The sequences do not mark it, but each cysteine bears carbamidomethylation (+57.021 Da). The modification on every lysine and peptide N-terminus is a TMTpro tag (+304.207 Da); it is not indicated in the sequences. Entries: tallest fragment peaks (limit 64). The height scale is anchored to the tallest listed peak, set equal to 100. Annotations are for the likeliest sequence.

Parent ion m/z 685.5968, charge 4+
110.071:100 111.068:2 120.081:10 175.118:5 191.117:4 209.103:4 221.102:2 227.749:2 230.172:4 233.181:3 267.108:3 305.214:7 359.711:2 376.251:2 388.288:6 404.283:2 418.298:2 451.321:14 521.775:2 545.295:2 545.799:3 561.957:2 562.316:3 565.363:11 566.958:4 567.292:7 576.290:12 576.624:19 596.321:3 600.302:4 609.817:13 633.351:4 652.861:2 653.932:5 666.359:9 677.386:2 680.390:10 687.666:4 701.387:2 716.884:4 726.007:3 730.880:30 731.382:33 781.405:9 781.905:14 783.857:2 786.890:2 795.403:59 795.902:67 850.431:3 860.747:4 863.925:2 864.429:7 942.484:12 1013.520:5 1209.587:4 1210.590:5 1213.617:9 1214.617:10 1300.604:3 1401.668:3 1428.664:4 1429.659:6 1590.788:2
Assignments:
| m/z | ion |
|---|---|
| 451.321 | y1 +K |
| 565.363 | y2 +N |
| 680.390 | y3 +D |
| 942.484 | y5 +FD |
| 1013.520 | y6 +A |
| 376.251 | b1 +A |
| 562.316 | b3 +AD |
| 359.711 | b4^2 +R |
| 545.295 | b7^2 +LEE |
| 609.817 | b8^2 +E |
| 666.359 | b9^2 +I |
| 730.880 | b10^2 +E |
| 863.925 | b12^2 +EH |
| 576.290 | b12^3 |
| 701.387 | b4-NH3 |
| 786.890 | b11-NH3^2 |
| 209.103 | int(HA) |
| 267.108 | int(EH) |
| 110.071 | imm H |
| 120.081 | imm F |
| 305.214 | intact tag |
| 576.624 | b12^3 M+1 |
| 731.382 | b10^2 M+1 |
Proposed peptide: AADRLEEEIEEHAFDDNK (very high, 99%)
Formula: C105[13C]14H185N27[15N]4O42 | Mass error: -2.3 ppm | Explained intensity: 51% | Bonds covered: 12 of 17 | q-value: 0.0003 | Protein: Transmembrane and coiled-coil domain-containing protein 3 (TMCO3, Q6UWJ1) | Residues: 190-207 | Organism: Homo sapiens | Precursor neutral mass: 2738.358 Da

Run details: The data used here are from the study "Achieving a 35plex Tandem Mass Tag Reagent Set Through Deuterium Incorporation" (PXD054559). organism=Homo sapiens. Enzyme: trypsin. The technique used to fragment the peptides was HCD.